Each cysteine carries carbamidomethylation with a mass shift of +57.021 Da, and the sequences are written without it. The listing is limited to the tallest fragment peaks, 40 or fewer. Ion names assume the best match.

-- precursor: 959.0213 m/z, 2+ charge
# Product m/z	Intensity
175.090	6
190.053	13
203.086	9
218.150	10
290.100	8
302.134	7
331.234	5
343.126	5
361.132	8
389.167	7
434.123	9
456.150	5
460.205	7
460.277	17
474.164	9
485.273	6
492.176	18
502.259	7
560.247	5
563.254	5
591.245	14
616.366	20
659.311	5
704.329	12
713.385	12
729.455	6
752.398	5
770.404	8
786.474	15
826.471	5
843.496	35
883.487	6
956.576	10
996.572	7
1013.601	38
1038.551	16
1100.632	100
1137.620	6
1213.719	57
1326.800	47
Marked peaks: {"218.150": "y2", "331.234": "y3", "460.277": "y4", "616.366": "y6", "729.455": "y7", "786.474": "y8", "843.496": "y9", "956.576": "y10", "1013.601": "y11", "1100.632": "y12", "1213.719": "y13", "1326.800": "y14", "203.086": "b2", "492.176": "b5", "591.245": "b6", "704.329": "b7", "826.471": "y9-NH3", "996.572": "y11-NH3", "474.164": "b5-H2O", "175.090": "a2", "563.254": "a6", "290.100": "internal SSD", "302.134": "internal SDV", "389.167": "internal SSDV"}
Top hit: MASSDVLISGLGGLGVEIAK - 99%
Modifications: none; Precursor error: -0.4 ppm; Explained intensity: 79%; Cleavages seen: 14 of 19; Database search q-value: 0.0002

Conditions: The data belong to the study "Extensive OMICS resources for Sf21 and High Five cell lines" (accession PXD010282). The study covers Spodoptera frugiperda and Trichoplusia ni. The sample: strain: High Five; material: cells; extract: tryptic peptides, high pH reversed-phase prefractionated; method: MaxQuant Andromeda peak list, HCD FTMS. The peptides come from proteins digested with trypsin. Where isotope peaks gave a fragment's charge, it was converted to its singly charged m/z.